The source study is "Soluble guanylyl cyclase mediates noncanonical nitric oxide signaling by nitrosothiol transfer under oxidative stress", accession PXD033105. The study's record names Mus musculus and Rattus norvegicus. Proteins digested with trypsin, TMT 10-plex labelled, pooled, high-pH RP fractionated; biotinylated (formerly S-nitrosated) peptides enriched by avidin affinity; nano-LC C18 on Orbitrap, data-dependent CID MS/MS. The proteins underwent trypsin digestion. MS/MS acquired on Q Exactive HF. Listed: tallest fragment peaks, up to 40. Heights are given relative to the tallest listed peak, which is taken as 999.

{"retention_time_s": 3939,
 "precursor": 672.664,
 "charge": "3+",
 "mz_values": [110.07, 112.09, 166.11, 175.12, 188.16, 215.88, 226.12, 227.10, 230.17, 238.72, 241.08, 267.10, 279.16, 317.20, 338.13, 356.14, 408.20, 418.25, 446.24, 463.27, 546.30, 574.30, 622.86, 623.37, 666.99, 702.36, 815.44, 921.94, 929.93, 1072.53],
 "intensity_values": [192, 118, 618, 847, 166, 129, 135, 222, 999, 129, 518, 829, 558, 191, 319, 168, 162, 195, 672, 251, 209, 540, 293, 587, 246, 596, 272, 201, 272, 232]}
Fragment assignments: 230.17: tag ion; 175.12: y1+; 446.24: b2+; 166.11: y2++; 702.36: b4+; 279.16: y4++; 574.30: b3+; 338.13: EEP-H2O internal; 815.44: b5+; 666.99: prec-NH3+++; 227.10: EP internal; 546.30: a3+; 418.25: a2+; 317.20: b1+; 356.14: EEP internal; 408.20: y6++; 112.09: immonium R-NH3
Ranked matches: {"(+229.16)-SEQQLQEEEEPERR": "99%"}
Formula: C79[13C]4H135N24[15N]O33
Theoretical neutral mass: 2014.9759 Da
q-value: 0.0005
Protein match: RalA-binding protein 1 (Ralbp1, Q62796)
Measured neutral mass: 2014.970 Da